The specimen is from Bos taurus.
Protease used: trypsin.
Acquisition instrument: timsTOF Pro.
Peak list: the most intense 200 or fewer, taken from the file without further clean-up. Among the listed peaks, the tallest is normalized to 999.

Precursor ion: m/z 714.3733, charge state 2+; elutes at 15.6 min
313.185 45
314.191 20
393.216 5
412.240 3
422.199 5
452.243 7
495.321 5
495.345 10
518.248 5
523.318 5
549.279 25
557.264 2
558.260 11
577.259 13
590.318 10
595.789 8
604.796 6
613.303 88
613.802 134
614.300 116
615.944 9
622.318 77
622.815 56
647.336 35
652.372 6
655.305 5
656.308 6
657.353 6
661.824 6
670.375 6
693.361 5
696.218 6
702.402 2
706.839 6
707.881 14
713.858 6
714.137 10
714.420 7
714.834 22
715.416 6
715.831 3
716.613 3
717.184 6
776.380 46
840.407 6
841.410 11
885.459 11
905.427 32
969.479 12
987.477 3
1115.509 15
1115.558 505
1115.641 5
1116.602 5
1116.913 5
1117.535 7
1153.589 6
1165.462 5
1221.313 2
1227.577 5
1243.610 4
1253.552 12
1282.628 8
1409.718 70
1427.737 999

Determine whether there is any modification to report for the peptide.
The answer is no.

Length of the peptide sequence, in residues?
Length: 13 residues.

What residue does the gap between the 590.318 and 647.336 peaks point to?
The gap equals 57.018 and corresponds to glycine (G), which has a residue mass of 57.021.

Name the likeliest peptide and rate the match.
ALQPLEEGEGKEK, almost certain, 99%

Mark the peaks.
590.318 -> y5; 647.336 -> y6; 776.380 -> y7; 905.427 -> y8; 1115.558 -> y10; 1243.610 -> y11; 622.318 -> y11(2+); 313.185 -> b3; 523.318 -> b5; 652.372 -> b6; 549.279 -> y10-H2O(2+); 613.303 -> y11-H2O(2+); 613.802 -> y11-NH3(2+); 393.216 -> b4-NH3; 1427.737 -> precursor; 314.191 -> b3 iso1; 614.300 -> y11-NH3(2+) iso1; 622.815 -> y11(2+) iso1